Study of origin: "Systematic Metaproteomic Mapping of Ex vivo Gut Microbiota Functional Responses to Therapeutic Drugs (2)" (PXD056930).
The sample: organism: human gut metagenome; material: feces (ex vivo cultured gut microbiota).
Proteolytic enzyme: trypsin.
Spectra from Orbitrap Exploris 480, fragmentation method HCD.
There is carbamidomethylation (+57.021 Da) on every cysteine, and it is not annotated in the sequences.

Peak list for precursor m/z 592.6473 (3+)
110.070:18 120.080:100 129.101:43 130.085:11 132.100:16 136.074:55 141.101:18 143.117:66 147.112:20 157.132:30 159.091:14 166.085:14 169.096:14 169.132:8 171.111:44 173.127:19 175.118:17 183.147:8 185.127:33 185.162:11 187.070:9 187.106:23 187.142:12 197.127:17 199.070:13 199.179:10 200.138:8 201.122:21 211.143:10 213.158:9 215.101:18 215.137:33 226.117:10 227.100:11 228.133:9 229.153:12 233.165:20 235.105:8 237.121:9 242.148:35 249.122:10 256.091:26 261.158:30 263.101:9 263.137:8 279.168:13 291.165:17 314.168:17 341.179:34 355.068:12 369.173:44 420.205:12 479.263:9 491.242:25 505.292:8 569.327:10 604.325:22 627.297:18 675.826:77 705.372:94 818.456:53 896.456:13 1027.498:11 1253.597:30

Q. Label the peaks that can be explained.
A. y11 2+ = 675.826, a2 = 143.117, Y immonium = 136.074, b2 = 171.111, b3 = 242.148, y10 = 1253.597, y10 2+ = 627.297, y1 = 175.118, y7 = 896.456, y8 = 1027.498, y4 = 505.292

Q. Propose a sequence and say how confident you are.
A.
#1 AVAIAPPEMYIDMAKR, probability 0.99

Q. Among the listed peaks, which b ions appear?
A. b2 and b3.